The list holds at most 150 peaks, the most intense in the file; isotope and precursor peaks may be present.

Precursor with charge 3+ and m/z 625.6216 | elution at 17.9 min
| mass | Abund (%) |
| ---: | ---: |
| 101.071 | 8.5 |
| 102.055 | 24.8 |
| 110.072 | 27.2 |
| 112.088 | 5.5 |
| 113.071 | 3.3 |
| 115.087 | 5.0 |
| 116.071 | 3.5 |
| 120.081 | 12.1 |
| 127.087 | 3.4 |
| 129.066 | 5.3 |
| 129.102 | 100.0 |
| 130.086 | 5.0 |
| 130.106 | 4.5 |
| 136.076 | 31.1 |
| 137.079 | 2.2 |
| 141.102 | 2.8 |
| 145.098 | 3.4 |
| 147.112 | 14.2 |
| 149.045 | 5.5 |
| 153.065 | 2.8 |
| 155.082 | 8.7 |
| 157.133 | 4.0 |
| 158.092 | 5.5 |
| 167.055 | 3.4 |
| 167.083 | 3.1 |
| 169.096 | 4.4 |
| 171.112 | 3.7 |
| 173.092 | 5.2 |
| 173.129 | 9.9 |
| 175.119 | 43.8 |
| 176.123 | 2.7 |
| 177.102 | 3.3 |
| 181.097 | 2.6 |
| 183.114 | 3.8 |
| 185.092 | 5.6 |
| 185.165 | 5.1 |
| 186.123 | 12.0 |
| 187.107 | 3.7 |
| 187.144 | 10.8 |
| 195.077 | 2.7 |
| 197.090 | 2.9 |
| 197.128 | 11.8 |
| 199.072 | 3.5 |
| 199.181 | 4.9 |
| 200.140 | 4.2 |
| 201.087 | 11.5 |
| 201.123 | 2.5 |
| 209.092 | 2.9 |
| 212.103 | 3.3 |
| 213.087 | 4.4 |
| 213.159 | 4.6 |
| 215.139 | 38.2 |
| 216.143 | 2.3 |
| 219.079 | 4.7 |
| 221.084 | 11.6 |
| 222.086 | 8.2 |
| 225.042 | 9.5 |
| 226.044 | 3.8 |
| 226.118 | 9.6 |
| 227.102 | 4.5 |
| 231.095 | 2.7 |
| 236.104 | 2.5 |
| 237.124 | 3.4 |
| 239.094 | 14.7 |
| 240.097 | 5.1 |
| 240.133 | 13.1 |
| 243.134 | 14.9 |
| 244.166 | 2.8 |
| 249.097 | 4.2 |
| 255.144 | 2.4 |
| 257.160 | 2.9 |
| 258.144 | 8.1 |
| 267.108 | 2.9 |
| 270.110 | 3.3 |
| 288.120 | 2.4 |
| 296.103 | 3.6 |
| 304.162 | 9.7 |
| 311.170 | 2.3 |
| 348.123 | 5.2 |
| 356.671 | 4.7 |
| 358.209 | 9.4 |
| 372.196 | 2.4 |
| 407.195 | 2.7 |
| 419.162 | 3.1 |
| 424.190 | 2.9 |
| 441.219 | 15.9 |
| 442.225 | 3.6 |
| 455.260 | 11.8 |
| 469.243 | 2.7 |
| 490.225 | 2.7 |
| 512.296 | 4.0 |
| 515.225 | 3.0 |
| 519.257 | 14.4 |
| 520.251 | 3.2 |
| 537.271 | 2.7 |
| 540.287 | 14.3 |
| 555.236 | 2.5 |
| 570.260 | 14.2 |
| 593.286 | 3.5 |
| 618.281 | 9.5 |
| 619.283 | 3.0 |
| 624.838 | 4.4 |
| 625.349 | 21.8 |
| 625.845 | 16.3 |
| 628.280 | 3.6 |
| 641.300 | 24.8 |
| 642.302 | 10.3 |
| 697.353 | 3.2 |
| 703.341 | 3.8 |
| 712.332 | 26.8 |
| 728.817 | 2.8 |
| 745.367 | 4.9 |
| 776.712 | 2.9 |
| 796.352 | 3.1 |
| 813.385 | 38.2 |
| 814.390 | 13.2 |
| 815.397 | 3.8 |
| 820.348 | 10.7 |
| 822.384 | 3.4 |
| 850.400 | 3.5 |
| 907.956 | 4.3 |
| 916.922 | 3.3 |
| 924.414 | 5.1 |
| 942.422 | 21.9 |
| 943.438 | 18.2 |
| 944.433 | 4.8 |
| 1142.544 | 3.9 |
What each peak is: 175.119 [y1]; 304.162 [y2]; 441.219 [y3]; 570.260 [y4]; 641.300 [y5]; 712.332 [y6]; 356.671 [y6++]; 813.385 [y7]; 407.195 [y7++]; 942.422 [y8]; 1142.544 [y10]; 186.123 [b2]; 167.083 [b3++]; 820.348 [b8]; 158.092 [y1-NH3]; 424.190 [y3-NH3]; 796.352 [y7-NH3]; 924.414 [y8-H2O]; 519.257 [y9-H2O++]; 169.096 [b2-NH3]; 469.243 [b5-CH4SO]; 515.225 [b5-H2O]; 270.110 [AES-H2O internal]; 288.120 [AES internal]; 348.123 [M(+15.99)AE internal]; 102.055 [Imm-E]; 110.072 [Imm-H]; 112.088 [Imm-R-NH3]; 176.123 [y1 13C]; 442.225 [y3 13C]; 642.302 [y5 13C]; 814.390 [y7 13C]; 815.397 [y7 13C2]
First choice: GKM(+15.99)AEAESLETAAEHER - 98%
Formula: C75H123N23O31S; Monoisotopic mass: 1873.8476 Da; Intensity explained: 35%; Protein: Exocyst complex component 6B (EXOC6B, Q9Y2D4); Protein positions: 4-20; Protein's organism: Homo sapiens; Measured neutral mass: 1873.843 Da

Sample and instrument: The sample was taken from Homo sapiens. Experimental condition: material: fibroblast cells; treatment: interleukin 1-beta; extract: nuclear protein fraction; method: data-dependent LC-MS/MS, Q Exactive, label-free. Proteins were digested with trypsin. Precursor fragmentation: HCD.